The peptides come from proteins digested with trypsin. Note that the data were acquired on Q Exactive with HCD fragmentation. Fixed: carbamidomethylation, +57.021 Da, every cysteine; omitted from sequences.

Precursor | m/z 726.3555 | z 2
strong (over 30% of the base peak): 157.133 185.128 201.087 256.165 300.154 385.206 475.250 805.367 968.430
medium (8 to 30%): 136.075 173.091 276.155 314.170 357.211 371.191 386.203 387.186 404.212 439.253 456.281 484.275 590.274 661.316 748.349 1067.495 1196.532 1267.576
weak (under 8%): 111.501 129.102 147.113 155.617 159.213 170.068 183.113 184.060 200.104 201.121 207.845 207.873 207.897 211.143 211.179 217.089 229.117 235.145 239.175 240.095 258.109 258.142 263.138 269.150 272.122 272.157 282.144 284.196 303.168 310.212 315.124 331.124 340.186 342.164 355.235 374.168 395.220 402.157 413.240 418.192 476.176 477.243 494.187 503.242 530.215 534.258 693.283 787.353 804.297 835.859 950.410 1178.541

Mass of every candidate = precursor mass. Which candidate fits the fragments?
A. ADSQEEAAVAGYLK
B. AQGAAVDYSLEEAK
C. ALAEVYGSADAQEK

It is C, ALAEVYGSADAQEK.

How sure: high
Interpreted peaks: y1-18 129.10, imm(Y) 136.08, y1 147.11, a2 157.13, int. AE-28 173.09, b2 185.13, int. AQ 200.10, int. AE 201.09, int. EV-28 201.12, int. EV 229.12, int. VY-28 235.15, int. QE-18 240.10, b3 256.17, int. QE 258.11, y2-18 258.14, int. VY 263.14, y2 276.16, int. AEV-18 282.14, int. AEV 300.15, int. LAE 314.17, int. GSAD 331.12, a4 357.21, b4 385.21, y3-18 386.20, y3-17 387.19, y3 404.21, int. LAEV 413.24, a5 456.28, y4 475.25, b5 484.28, y10(2+) 534.26, y5 590.27, y6 661.32, y7 748.35, y8-18 787.35, y8 805.37, y9-18 950.41, y9 968.43, y10 1067.50, y11 1196.53, y12 1267.58